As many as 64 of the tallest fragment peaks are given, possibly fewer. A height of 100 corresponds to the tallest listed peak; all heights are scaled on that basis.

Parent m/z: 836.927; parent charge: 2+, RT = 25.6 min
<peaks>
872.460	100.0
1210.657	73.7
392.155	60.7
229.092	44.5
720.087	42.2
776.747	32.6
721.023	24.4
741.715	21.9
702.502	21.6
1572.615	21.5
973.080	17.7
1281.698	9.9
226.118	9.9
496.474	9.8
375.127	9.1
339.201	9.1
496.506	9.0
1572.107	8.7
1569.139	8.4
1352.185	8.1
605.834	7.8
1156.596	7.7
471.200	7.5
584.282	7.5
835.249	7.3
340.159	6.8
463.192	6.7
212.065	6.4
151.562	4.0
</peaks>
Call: NNYAPQIPQNMIAAK
ID confidence: 0.90
Mods: none | Calculated mass: 1671.8403 Da | Bonds covered: 4 of 14 | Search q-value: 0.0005 | Order not shown by the fragments: P5-I7, P8-K15
Assigned peaks:
872.460	y8
1210.657	y11
605.834	y11 2+
1281.698	y12
229.092	b2
392.155	b3
463.192	b4
212.065	b2-NH3
375.127	b3-NH3
226.118	int PQ
339.201	int PQI
340.159	int PQN
471.200	int PQNM
584.282	int PQNMI

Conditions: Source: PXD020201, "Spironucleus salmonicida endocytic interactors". This one is from Spironucleus salmonicida. The protease here was trypsin. Measured on Orbitrap Fusion Lumos.